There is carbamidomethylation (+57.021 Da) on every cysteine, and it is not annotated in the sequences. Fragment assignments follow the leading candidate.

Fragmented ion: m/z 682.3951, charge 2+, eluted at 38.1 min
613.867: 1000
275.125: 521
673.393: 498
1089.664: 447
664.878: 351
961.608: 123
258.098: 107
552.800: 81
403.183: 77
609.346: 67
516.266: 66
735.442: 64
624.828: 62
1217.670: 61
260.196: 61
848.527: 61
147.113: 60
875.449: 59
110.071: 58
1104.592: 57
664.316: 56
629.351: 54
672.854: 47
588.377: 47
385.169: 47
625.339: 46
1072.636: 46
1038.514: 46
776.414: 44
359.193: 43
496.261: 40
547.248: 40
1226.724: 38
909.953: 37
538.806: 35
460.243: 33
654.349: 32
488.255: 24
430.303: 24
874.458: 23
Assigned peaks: 147.113 = y1, 260.196 = y2, 430.303 = y4, 588.377 = y6, 735.442 = y7, 848.527 = y8, 961.608 = y9, 1089.664 = y10, 1226.724 = y11, 613.867 = y11^2, 275.125 = b2, 403.183 = b3, 516.266 = b4, 629.351 = b5, 776.414 = b6, 496.261 = b9^2, 1104.592 = b10, 552.800 = b10^2, 1217.670 = b11, 609.346 = b11^2, 1072.636 = y10-NH3, 385.169 = b3-H2O, 673.393 = prec-H2O^2, 110.071 = immonium H
Candidates: {"HHQLLFGTGLLK": "99%"}
Modifications: none
Elemental formula: C64H102N18O15
Monoisotopic mass: 1362.7772 Da
Precursor mass error: -1.1 ppm
Observed mass: 1362.776 Da
Order not fixed by the main ion series: G7-T8

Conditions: The fragmentation method was HCD. Source: synthetic peptides.